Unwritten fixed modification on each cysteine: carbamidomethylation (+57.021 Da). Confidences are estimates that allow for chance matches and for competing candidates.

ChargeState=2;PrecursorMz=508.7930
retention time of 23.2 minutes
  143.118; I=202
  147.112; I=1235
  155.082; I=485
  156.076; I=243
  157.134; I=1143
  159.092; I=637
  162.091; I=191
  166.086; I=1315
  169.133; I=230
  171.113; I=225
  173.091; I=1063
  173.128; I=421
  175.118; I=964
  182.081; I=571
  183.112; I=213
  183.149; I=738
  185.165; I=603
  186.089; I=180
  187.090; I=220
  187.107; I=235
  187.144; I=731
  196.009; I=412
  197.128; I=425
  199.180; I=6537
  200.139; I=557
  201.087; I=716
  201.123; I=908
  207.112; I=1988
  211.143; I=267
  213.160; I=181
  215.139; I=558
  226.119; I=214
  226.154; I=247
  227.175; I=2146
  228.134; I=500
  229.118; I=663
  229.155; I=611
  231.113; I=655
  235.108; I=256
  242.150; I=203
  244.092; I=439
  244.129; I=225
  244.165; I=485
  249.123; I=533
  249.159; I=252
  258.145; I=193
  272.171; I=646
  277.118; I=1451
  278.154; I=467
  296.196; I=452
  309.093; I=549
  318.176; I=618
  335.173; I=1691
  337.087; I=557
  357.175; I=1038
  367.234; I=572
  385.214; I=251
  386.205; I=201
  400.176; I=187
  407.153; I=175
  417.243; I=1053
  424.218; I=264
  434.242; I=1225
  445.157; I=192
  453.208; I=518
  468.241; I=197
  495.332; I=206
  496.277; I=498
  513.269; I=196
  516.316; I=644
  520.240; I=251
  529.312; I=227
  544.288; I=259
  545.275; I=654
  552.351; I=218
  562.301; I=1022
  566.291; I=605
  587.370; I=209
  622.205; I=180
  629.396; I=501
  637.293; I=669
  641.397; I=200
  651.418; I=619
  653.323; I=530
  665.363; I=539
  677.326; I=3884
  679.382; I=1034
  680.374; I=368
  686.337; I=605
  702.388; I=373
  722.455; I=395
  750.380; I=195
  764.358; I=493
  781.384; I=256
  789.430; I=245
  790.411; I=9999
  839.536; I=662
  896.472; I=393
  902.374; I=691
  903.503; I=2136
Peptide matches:
1) LLLDQVGMK (99%)
PTMs: none
Formula: C45H81N11O13S
Precursor mass error: -2.1 ppm
Intensity explained: 47%
Bond coverage: 8 of 8
Protein: Natural cytotoxicity triggering receptor 3 ligand 1 (NCR3LG1, Q68D85)
Protein positions: 147-155
Neutral mass: 1015.571 Da
Peaks accounted for:
790.41 → y7
199.18 → a2
677.33 → y6
227.18 → b2
903.50 → y8
335.17 → y3
147.11 → y1
434.24 → y4
357.18 → LDQ internal
562.30 → y5
201.12 → LD-28 internal
229.12 → LD internal
545.28 → y5-17
200.14 → QV-28 internal
228.13 → QV internal
278.15 → y2
244.09 → DQ internal

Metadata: This one is from Homo sapiens. Virotrap traps protein complexes inside HIV-1 GAG-based virus-like particles released from HEK293T cells, avoiding cell lysis. Particles were purified and analysed by LC-MS/MS for several GAG-bait fusions (A20 with and without TNF, FADD, MYD88, NEMO, RNF41, TANK) against 19 unrelated control experiments. Small-molecule targets were also trapped using a GAG-eDHFR bait with methotrexate-linked simvastatin, tamoxifen or reversine versus DMSO. Conditions of this sample: strain: HEK293T; material: virus-like particles; genotype: GAG-A20 (TNFAIP3) bait; treatment: TNF stimulation. The digest was prepared with trypsin. Fragment ions were generated by HCD.